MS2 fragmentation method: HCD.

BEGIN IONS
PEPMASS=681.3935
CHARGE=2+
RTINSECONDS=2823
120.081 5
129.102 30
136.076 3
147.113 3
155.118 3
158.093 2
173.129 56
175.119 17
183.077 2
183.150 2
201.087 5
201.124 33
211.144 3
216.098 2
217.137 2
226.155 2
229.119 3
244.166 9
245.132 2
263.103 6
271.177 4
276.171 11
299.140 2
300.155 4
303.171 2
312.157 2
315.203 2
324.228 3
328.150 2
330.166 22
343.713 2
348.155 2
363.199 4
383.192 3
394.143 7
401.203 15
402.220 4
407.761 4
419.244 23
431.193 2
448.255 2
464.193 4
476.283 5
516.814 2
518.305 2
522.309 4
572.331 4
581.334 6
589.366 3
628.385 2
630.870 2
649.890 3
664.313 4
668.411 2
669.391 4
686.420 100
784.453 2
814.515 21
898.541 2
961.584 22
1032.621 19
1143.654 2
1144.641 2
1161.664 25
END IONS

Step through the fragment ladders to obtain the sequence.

Precursor (2+) at m/z 681.3935: neutral mass 1360.772 Da.

From the C-terminus, the y series, with water plus one proton (19.018) as its origin:
y1 175.119: +156.101 = R
y3 363.199: +188.080 = a gap, perhaps G + M, or S + T
y4 476.283: +113.084 = L/I
y5 589.366: +113.083 = L/I
y6 686.420: +97.054 = P
y7 814.515: +128.095 = K
y8 961.584: +147.069 = F
y9 1032.621: +71.037 = A
y10 1161.664: +129.043 = E
Delta (MH+ - last y): 200.12 = a gap, perhaps L/I + S, or T + V

From the N-terminus, the b series, with one proton (1.007) as its origin:
b2 201.124: +200.117 = a gap, perhaps L/I + S, or T + V
b3 330.166: +129.042 = E
b4 401.203: +71.037 = A

The steps fix (200.117 Da)EAFKPLL(188.080 Da)R, where a mass stands for residues that they leave open. I and L are not distinguished.

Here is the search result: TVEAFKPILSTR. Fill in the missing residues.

TV accounts for the 200.117 gap (calc. 200.116).
ST accounts for the 188.080 gap (calc. 188.080).
The whole peptide comes to 1360.771 Da, against 1360.772 measured.

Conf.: 0.99
Fragment ions: [(120.081, "imm. F"), (158.093, "y1-NH3"), (173.129, "a2"), (175.119, "y1"), (183.077, "EA-H2O internal"), (183.150, "PI-CO internal"), (201.087, "EA internal"), (201.124, "b2"), (211.144, "PI internal"), (226.155, "KP internal"), (229.119, "VE internal"), (276.171, "FK internal"), (300.155, "VEA internal"), (312.157, "b3-H2O"), (324.228, "PIL internal"), (330.166, "b3"), (343.713, "y6^2"), (348.155, "EAF internal"), (363.199, "y3"), (383.192, "b4-H2O"), (401.203, "b4"), (407.761, "y7^2"), (476.283, "y4"), (516.814, "y9^2"), (581.334, "y10^2"), (589.366, "y5"), (630.870, "y11^2"), (668.411, "y6-H2O"), (669.391, "y6-NH3"), (686.420, "y6"), (814.515, "y7"), (961.584, "y8"), (1032.621, "y9"), (1143.654, "y10-H2O"), (1144.641, "y10-NH3"), (1161.664, "y10")]